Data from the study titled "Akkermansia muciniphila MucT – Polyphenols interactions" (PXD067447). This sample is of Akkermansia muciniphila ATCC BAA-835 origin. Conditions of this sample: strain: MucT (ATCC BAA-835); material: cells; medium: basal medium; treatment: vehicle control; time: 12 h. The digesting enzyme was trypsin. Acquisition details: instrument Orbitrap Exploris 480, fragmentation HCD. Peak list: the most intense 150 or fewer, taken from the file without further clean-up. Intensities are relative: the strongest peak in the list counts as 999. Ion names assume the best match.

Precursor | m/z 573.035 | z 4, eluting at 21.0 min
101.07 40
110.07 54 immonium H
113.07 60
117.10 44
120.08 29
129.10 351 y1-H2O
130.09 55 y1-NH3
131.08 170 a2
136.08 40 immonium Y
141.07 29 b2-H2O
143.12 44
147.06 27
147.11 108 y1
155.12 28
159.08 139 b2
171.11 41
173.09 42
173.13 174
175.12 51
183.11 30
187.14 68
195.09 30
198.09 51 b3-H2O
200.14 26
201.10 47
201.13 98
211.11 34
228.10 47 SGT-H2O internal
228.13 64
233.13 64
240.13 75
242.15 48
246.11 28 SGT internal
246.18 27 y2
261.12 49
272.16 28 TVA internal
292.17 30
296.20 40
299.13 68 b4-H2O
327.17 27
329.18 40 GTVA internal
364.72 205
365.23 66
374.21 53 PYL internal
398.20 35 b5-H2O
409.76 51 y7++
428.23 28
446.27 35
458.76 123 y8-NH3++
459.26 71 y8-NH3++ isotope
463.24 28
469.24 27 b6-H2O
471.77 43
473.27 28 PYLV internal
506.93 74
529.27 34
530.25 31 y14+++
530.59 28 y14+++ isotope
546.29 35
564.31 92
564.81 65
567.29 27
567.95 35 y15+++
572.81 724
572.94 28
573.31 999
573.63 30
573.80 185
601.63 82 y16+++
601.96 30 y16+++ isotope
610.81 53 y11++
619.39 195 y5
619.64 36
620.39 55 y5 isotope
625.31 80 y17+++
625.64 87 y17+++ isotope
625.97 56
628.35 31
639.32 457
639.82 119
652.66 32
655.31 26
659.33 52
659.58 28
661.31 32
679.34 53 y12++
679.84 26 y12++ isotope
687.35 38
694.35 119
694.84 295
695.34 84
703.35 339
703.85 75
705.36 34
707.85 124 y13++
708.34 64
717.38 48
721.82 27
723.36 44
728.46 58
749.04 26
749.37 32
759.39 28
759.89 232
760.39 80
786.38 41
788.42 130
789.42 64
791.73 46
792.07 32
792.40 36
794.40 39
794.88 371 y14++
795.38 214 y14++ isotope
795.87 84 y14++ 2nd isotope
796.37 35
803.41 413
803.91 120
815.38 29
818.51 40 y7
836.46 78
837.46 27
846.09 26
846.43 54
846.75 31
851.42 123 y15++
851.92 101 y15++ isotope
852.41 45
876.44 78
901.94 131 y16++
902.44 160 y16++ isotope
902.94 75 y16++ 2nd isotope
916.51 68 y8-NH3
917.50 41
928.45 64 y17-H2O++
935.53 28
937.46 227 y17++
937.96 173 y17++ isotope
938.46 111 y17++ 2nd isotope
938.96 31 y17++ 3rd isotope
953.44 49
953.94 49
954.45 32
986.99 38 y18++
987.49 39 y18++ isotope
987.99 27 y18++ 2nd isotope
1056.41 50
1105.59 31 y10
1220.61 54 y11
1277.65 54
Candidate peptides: {"ASGTVATIC[Propionamide]GHDGDDAKPYLVK": "90%"}
PTMs: propionamide on C9
Chemical formula: C98H157N27O34S
Monoisotopic mass: 2288.1107 Da
Bonds covered: 14 of 21
Protein match: Type II toxin-antitoxin system HicA family toxin (Amuc_1362, B2UKR3)
Taxon: Akkermansia muciniphila